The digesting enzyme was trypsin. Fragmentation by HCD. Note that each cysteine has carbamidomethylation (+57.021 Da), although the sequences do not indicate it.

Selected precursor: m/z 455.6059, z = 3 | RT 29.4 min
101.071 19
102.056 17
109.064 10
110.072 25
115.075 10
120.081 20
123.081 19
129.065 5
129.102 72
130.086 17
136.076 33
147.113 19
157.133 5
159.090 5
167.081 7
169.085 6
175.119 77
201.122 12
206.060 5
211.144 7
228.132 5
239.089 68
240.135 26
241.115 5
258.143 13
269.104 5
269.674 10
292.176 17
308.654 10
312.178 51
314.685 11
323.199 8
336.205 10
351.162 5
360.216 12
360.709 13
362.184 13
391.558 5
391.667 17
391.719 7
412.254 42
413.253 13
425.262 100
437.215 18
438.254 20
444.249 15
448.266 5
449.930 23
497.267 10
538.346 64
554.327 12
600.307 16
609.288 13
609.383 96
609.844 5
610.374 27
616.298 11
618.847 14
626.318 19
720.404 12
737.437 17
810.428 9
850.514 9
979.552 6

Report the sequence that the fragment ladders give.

Precursor at m/z 455.6059 and 3+, hence neutral mass 1363.796 Da.

y-ion ladder, read starting at the C-terminus, from H2O plus a proton (19.018):
y1 175.119: +156.101 = R
y2 312.178: +137.059 = H
y3 425.262: +113.084 = L/I
y4 538.346: +113.084 = L/I
y5 609.383: +71.037 = A
y6 737.437: +128.054 = Q
y7 850.514: +113.077 = L/I
y8 979.552: +129.038 = E
Intact peptide (MH+) less the final y ion: 385.25 = unidentified residues

These singly charged ions give only part of the sequence: (385.25 Da)ELQALLHR. Mass does not tell L from I, so L stands for either.

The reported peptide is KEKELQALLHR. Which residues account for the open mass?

The gap of 385.25 is KEK, calculated 385.233.
Total: 1363.794 Da calculated, 1363.796 Da from the precursor.

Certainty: confident, 99%
Ions assigned:
ion	m/z
y3	425.262
y5	609.383
y1	175.119
y4	538.346
y2	312.178
b2-H2O	240.135
Imm-H	110.072
p-NH3 3+	449.930
Imm-Q	101.071
Imm-E	102.056
y6	737.437
y10 2+	618.847
y6-NH3 2+	360.709
b2	258.143
y6-NH3	720.404
y9 2+	554.327
b5 2+	314.685
y4 2+	269.674
b4-H2O	497.267
b7-NH3	810.428
y7	850.514
y8	979.552
y10-H2O 2+	609.844
b2-NH3	241.115